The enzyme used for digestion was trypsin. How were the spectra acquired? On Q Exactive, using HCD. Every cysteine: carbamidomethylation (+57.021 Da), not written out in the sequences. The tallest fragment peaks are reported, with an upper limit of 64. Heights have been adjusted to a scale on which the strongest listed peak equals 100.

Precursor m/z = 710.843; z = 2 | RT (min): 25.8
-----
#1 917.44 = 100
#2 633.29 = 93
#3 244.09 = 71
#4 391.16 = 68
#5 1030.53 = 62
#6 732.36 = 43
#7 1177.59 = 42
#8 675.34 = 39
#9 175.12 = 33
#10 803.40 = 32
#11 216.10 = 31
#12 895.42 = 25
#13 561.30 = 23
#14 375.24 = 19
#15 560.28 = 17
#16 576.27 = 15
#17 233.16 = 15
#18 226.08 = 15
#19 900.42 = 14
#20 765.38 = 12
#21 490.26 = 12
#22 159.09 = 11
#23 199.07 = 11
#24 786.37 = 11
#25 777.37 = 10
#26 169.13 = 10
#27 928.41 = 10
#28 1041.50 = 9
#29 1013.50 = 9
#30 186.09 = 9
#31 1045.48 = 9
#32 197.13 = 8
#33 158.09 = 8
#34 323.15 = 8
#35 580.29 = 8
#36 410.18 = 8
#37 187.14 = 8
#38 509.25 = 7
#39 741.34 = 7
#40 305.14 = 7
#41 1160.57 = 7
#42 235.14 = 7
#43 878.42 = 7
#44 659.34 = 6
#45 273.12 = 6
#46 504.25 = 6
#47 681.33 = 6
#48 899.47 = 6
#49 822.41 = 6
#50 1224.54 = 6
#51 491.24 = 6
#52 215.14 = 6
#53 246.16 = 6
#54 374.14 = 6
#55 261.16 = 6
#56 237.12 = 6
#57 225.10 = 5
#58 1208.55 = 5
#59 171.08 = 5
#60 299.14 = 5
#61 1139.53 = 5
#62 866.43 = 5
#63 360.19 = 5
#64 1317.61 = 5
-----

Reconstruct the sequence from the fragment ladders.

The uncharged mass of the precursor at m/z 710.843 (2+) is 1419.671 Da.

Series: y; read from: C-terminus; start: water plus a proton (19.018):
y1 175.12: +156.10 = R
y3 375.24: +200.12 = tentatively L/I + S, or T + V, order unknown
y4 490.26: +115.02 = D
y5 561.30: +71.04 = A
y6 675.34: +114.04 = N
y7 803.40: +128.06 = Q
y8 917.44: +114.04 = N
y9 1030.53: +113.09 = L/I
y10 1177.59: +147.06 = F
Final y -> MH+: 243.09 = tentatively D + Q, or E + N, or G + W, order unknown

b ladder as read from the N-terminus, with a proton (1.007) as the base:
b2 244.09: +243.08 = tentatively D + Q, or E + N, or G + W, order unknown
b3 391.16: +147.07 = F
b4 504.25: +113.09 = L/I

Result: [gap 243.08]FLNQNAD[gap 200.12]R, incomplete where a mass is shown. L = Leu or Ile.

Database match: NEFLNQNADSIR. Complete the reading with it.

243.08: NE, 243.086 by calculation
200.12: SI, 200.116 by calculation
The peptide's calculated mass is 1419.674 Da.

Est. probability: 0.99
Peak labels:
  158.09 y1-NH3
  175.12 y1
  186.09 int(NA)
  216.10 a2
  226.08 b2-H2O
  233.16 int(FL-CO)
  244.09 b2
  261.16 int(FL)
  374.14 b3-NH3
  375.24 y3
  391.16 b3
  490.26 y4
  504.25 b4
  561.30 y5
  675.34 y6
  786.37 y7-NH3
  803.40 y7
  900.42 y8-NH3
  917.44 y8
  1013.50 y9-NH3
  1030.53 y9
  1160.57 y10-NH3
  1177.59 y10